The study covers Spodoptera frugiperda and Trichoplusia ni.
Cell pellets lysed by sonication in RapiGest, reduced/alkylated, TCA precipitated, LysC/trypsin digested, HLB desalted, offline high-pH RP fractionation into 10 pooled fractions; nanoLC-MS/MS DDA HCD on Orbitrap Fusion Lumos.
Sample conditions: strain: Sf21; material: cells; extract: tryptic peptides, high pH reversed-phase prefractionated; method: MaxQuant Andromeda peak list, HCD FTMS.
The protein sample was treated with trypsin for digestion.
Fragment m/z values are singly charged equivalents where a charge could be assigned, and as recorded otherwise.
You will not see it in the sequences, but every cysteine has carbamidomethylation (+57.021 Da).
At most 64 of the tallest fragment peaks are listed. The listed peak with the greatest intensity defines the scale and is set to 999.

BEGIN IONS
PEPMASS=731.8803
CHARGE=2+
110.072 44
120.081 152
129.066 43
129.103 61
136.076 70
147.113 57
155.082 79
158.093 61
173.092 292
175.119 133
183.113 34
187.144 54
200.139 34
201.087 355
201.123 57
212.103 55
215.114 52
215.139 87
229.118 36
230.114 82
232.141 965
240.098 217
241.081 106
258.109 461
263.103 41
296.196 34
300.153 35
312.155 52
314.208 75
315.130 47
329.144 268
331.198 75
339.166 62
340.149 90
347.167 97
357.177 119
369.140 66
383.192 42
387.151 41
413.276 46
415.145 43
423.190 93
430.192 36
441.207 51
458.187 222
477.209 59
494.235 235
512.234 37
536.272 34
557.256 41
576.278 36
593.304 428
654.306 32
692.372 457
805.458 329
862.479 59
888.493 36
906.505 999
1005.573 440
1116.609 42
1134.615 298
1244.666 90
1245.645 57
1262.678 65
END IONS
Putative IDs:
1. AEQEVTLVVFDGR, confident
Molecular formula: C64H103N17O22
Error: -0.2 ppm
Backbone bonds with an ion: 11 of 12
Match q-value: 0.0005
Observed mass: 1461.746 Da
Order not shown by the fragments: A1-E2
Fragment ions:
120.081,imm. F
158.093,y1-NH3
173.092,a2
175.119,y1
183.113,int(VT-H2O)
187.144,int(TL-CO)
201.087,b2
201.123,int(VT)
215.114,y2-NH3
215.139,int(TL)
229.118,int(EV)
230.114,int(EQ-CO)
232.141,y2
240.098,int(EQ-H2O)
258.109,int(EQ)
263.103,int(FD)
296.196,int(VTL-H2O)
314.208,int(VTL)
329.144,b3
339.166,int(QEV-H2O)
347.167,y3
357.177,int(QEV)
369.140,int(EQE-H2O)
387.151,int(EQE)
413.276,int(VTLV)
430.192,a4
458.187,b4
477.209,y4-NH3
494.235,y4
557.256,b5
576.278,y5-NH3
593.304,y5
692.372,y6
805.458,y7
888.493,y8-H2O
906.505,y8
1005.573,y9
1134.615,y10
1244.666,y11-H2O
1245.645,y11-NH3
1262.678,y11